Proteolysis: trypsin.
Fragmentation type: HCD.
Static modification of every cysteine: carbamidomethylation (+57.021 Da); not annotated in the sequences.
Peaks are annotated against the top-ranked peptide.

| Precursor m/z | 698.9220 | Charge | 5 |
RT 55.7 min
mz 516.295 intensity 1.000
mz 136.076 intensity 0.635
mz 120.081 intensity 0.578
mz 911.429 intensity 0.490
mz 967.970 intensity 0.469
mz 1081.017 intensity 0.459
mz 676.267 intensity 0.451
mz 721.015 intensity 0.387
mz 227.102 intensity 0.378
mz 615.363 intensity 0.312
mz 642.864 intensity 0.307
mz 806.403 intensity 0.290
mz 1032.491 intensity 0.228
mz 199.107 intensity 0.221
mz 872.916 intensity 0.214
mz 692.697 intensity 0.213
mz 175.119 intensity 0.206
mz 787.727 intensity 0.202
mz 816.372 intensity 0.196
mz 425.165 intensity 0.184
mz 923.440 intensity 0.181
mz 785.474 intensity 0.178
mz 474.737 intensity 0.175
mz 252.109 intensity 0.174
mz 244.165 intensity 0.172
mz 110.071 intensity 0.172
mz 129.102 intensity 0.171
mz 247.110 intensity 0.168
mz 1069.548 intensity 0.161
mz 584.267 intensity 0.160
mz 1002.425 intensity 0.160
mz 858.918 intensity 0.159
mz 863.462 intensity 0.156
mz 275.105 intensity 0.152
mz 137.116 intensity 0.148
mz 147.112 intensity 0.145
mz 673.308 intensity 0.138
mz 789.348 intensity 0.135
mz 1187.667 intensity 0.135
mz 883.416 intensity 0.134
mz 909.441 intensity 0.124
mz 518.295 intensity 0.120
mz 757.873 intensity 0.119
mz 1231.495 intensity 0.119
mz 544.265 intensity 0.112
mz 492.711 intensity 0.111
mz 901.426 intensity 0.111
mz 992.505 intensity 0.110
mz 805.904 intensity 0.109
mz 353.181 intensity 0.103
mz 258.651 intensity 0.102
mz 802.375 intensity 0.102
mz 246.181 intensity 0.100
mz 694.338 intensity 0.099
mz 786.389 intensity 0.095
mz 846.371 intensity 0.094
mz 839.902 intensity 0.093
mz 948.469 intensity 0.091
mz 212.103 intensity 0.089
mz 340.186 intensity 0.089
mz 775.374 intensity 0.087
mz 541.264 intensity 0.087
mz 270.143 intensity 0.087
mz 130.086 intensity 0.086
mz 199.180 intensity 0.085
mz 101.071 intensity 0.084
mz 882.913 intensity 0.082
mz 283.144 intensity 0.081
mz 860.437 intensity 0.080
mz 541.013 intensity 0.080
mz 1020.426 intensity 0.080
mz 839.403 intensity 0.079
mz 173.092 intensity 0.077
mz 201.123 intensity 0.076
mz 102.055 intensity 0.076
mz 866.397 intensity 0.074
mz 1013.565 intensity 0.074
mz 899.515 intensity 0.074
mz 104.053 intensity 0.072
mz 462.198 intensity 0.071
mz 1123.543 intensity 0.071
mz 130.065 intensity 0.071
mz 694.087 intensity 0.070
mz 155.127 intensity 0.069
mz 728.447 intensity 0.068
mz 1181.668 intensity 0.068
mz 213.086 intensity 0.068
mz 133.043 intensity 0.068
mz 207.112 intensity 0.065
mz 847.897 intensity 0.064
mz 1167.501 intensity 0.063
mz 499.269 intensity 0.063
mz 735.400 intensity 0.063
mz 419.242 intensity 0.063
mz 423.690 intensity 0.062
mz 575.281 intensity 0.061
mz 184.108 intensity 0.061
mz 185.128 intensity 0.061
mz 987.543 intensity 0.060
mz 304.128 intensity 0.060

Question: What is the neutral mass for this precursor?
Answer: 3489.574 Da, found by subtracting 1.00728 from the m/z and multiplying the difference by 5.

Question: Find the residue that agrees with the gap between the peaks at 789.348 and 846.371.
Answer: A gap of 57.023 fits glycine (G), residue mass 57.021.

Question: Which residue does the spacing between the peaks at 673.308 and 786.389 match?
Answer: Delta = 113.081; match: leucine or isoleucine (L/I) (residue mass 113.084).

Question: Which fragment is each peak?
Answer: y1 (175.119) | y4 (544.265) | y5 (673.308) | y6 (786.389) | y9 (1069.548) | y13 2+ (757.873) | y14 2+ (839.403) | y15 2+ (882.913) | y16 2+ (911.429) | y17 2+ (967.970) | y18 2+ (1032.491) | y19 2+ (1081.017) | y19 3+ (721.015) | y20 3+ (775.374) | y24 3+ (901.426) | b2 (252.109) | b6 (676.267) | b7 (789.348) | b8 (846.371) | b8 2+ (423.690) | b10 (1020.426) | b11 (1167.501) | b10-H2O (1002.425) | int PEL (340.186) | int PPDD (425.165) | Imm-E (102.055) | Imm-M (104.053) | Imm-H (110.071) | Imm-F (120.081) | Imm-Y (136.076) | y14 2+ isotope (839.902) | y15 2+ isotope (883.416)

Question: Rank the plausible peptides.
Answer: HNPPDDIGSSFYPELGSYSSRDPSVIETHMR - confident

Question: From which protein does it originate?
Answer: Glycoprotein endo-alpha-1,2-mannosidase (MANEA, Q5SRI9), residues 144 to 174.